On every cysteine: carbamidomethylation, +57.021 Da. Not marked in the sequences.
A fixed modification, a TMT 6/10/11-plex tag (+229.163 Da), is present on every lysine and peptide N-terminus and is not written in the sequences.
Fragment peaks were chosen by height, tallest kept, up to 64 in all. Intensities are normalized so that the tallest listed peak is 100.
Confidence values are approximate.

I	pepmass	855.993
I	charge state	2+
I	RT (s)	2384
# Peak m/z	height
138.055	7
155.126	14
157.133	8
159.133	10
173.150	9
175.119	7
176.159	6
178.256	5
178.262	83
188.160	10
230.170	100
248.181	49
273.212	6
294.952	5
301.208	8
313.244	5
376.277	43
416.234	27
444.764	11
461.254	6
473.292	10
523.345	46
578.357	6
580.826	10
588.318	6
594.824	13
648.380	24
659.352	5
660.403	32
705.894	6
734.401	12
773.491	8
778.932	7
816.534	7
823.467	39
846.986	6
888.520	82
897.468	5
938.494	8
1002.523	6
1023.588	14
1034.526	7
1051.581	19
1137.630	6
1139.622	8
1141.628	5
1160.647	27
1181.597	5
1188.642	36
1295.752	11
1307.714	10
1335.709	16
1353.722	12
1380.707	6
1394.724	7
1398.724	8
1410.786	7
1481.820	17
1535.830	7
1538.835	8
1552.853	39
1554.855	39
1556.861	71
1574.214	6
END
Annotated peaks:
y1	376.277
y2	523.345
y3	660.403
y4	823.467
y5	938.494
y6	1295.752
y6²⁺	648.380
y7	1410.786
y7²⁺	705.894
b1	301.208
b2	416.234
b3	773.491
b4	888.520
b4²⁺	444.764
b5	1051.581
b6	1188.642
b6²⁺	594.824
b7	1335.709
b7-H2O²⁺	659.352
a1	273.212
a5	1023.588
a6	1160.647
a7	1307.714
precursor-H2O²⁺	846.986
internal DKD	588.318
cleaved tag	230.170
Putative peptide: ADKDYHFK
Match probability: 0.99
Competing matches: nothing close
Modified residues: only the fixed ones; Formula: C71[13C]12H126N15[15N]3O20; Theoretical neutral mass: 1709.9709 Da; Intensity explained: 53%; Order taken from the database: none

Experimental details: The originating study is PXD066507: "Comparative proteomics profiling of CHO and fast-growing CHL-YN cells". The sample originates from Cricetulus griseus. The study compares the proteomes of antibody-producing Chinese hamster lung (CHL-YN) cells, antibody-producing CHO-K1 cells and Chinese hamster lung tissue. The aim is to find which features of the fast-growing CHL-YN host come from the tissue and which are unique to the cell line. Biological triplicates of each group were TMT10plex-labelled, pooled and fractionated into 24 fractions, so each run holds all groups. Sample details: tmt channels: CHO-K1-IgG cells, CHL-YN-IgG cells, lung tissue (triplicates); fraction: 12. enzyme=trypsin. The spectra come from Orbitrap Fusion Lumos, and fragmentation was by HCD.